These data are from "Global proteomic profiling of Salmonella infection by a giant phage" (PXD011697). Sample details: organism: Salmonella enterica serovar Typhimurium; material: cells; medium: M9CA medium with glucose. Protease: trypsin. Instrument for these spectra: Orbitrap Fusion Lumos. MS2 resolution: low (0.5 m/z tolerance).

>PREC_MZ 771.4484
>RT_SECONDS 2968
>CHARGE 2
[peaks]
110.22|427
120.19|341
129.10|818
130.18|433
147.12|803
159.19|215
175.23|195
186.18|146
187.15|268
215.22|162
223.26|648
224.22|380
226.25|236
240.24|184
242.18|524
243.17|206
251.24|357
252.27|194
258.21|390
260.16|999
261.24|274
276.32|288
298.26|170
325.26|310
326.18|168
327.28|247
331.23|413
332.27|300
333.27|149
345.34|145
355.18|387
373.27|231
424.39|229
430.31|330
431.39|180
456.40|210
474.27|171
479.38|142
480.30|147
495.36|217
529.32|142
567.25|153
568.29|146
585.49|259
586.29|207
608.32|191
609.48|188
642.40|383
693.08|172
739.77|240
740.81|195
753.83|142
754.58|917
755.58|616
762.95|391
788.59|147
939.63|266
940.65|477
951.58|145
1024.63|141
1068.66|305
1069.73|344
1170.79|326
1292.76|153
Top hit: TGTLTEGKPQVVAIK [firm]
PTMs: none; Formula: C68H120N18O22; Calculated monoisotopic mass: 1540.8825 Da; Explained intensity: 36%; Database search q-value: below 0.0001; Neutral mass: 1540.882 Da; Order not fixed by the main ion series: T1-G2, T3-L4, G7-K8, P9-Q10, A13-I14
Ions assigned:
129.10	y(1)-H2O+
147.12	y(1)+
159.19	b(2)+
242.18	y(2)-H2O+ or b(3)-H2O+
260.16	y(2)+ or b(3)+
331.23	y(3)+
355.18	b(4)-H2O+
373.27	b(4)+
430.31	y(4)+
456.40	b(5)-H2O+
474.27	b(5)+
529.32	y(5)+
585.49	y(11)++
754.58	y(7)+
939.63	y(9)+
1068.66	y(10)+